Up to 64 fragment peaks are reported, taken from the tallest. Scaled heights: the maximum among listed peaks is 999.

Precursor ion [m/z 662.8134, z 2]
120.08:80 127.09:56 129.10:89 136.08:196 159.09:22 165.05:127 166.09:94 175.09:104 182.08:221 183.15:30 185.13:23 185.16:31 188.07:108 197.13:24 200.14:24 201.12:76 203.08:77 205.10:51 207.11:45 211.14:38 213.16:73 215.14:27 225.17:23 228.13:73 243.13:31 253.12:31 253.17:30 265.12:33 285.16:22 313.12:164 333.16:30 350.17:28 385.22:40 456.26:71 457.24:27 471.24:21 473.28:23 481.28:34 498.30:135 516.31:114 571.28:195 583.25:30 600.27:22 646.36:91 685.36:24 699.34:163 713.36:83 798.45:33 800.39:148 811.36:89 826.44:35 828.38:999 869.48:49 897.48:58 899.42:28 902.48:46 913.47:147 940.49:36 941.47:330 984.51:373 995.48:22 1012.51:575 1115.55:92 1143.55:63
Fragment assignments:
182.08  y1 +Y
313.12  y2 +M
385.22  b3 +DIR
456.26  b4 +A
571.28  b5 +D
699.34  b6 +Q
350.17  b6 2+
828.38  b7 +E
941.47  b8 +L
471.24  b8 2+
1012.51  b9 +A
1143.55  b10 +M
811.36  b7-NH3
995.48  b9-NH3
201.12  a2
800.39  a7
913.47  a8
984.51  a9
1115.55  a10
175.09  int. AM-CO
185.13  int. LA
203.08  int. AM
215.14  int. EL-CO
243.13  int. EL
136.08  Y immonium
Possible peptides: {"DIRADQELAMY": "confident, 99%"}
Error: -0.5 ppm
Cleavages seen: 8 of 10
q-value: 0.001
From protein: Guanine nucleotide-binding protein subunit beta-1 (gpb-1, P17343)
Taxon: Caenorhabditis elegans
Observed mass: 1323.612 Da
Residues the ladder does not order: D1-R3

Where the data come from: The sample was taken from Caenorhabditis elegans. Conditions of this sample: strain: syp-4::ha(ie29); gfp::cosa-1(meIs8); genotype: HA-tagged SYP-4, GFP-tagged COSA-1; material: meiotic nuclei from germline; time: young adult (48 hours after L1); medium: peptone-enriched nematode growth medium with E. coli OP50; treatment: bait: anti-HA antibody (SYP-4::HA); extract: anti-HA immunoprecipitation, in-gel digestion. Proteins were subjected to digestion with chymotrypsin.